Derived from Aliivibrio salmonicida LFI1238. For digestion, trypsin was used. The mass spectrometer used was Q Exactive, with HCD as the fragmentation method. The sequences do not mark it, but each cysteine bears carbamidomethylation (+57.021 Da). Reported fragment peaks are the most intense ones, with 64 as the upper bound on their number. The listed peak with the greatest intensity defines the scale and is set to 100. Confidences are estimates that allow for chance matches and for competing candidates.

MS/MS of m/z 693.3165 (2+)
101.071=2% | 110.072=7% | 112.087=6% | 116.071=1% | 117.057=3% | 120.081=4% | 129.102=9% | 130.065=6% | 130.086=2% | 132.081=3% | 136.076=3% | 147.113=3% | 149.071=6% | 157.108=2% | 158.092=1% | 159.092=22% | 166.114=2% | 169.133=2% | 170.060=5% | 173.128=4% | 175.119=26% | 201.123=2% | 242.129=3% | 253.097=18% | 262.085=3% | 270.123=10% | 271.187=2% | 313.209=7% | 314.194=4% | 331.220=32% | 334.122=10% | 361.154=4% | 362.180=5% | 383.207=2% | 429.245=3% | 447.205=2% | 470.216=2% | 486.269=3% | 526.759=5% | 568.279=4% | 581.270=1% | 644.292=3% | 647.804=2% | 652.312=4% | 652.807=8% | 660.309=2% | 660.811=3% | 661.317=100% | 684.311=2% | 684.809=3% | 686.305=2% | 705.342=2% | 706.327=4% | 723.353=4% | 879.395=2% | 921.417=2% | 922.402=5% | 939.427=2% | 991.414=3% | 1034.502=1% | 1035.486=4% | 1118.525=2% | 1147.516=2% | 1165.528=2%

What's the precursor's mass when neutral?
It is 1384.618 Da, since (m/z − 1.00728) × 2 gives that value.

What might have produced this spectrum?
{"WM[+15.9949]ISEGYGDRR": "99%"}

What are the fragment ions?
m/z 112.087: imm. R-NH3
m/z 136.076: imm. Y
m/z 157.108: y1-H2O
m/z 158.092: y1-NH3
m/z 159.092: imm. W
m/z 175.119: y1
m/z 270.123: b2-CH4SO
m/z 313.209: y2-H2O
m/z 314.194: y2-NH3
m/z 331.220: y2
m/z 334.122: b2
m/z 362.180: y6^2
m/z 383.207: b3-CH4SO
m/z 447.205: b3
m/z 470.216: y8^2
m/z 526.759: y9^2
m/z 661.317: p-CH4SO^2
m/z 684.311: p-H2O^2
m/z 684.809: p-NH3^2
m/z 705.342: y6-H2O
m/z 706.327: y6-NH3
m/z 723.353: y6
m/z 921.417: y8-H2O
m/z 922.402: y8-NH3
m/z 939.427: y8
m/z 991.414: b9-CH4SO
m/z 1034.502: y9-H2O
m/z 1035.486: y9-NH3
m/z 1147.516: b10-CH4SO

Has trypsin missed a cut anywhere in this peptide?
1; cleavage was missed after R10.

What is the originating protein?
Aconitate hydratase B (acnB, B6EL27), residues 626 to 636.